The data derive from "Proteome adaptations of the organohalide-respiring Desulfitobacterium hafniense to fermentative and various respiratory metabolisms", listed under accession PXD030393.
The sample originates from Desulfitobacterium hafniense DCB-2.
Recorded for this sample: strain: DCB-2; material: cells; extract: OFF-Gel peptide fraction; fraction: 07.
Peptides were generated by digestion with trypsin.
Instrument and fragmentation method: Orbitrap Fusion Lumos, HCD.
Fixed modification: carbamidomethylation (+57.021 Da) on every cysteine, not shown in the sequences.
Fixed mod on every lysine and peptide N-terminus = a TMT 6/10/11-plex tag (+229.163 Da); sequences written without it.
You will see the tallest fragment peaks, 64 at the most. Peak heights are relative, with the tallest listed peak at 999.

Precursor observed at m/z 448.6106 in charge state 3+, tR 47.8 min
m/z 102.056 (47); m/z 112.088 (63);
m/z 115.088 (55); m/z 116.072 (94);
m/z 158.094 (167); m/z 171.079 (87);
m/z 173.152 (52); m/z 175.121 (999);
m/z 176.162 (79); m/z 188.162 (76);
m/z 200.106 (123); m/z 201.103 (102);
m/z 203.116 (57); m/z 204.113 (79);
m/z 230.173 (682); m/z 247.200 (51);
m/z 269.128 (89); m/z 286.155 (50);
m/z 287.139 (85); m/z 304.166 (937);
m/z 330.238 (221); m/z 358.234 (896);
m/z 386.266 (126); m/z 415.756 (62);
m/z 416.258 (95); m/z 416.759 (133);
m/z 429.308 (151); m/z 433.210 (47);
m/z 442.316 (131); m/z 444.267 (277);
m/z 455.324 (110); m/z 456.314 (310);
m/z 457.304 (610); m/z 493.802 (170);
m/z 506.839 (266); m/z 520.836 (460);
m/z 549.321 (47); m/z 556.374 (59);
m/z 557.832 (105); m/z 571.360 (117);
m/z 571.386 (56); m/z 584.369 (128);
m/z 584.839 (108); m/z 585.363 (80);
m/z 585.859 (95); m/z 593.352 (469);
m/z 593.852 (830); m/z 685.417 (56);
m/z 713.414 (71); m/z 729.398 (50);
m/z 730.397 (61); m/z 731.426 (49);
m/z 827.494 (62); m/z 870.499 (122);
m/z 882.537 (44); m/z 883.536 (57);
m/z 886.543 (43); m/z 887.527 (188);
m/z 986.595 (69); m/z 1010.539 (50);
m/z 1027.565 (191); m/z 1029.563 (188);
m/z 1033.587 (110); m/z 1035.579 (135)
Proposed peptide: QVPKEER 95%
Calculated mass: 1342.7974 Da | Precursor error: +9.3 ppm | Intensity explained: 60% | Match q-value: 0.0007 | Protein: ATP-dependent RNA helicase CshA (Dhaf_3118, B8G080) | Residues: 176-182 | Order taken from the database: P3-K4
Peak labels: 102.056 Imm-E; 112.088 Imm-R-NH3; 158.094 y(1)-NH3; 175.121 y(1); 230.173 whole tag; 286.155 y(2)-H2O; 287.139 y(2)-NH3; 304.166 y(2); 330.238 a(1); 358.234 b(1); 429.308 a(2); 433.210 y(3); 444.267 y(5)++; 455.324 int PK; 456.314 b(4)++; 457.304 b(2); 493.802 y(6)++; 520.836 b(5)++; 584.369 int PKE; 585.363 b(6)++; 585.859 b(6)++ isotope; 713.414 int PKEE; 870.499 y(5)-NH3; 887.527 y(5); 986.595 y(6)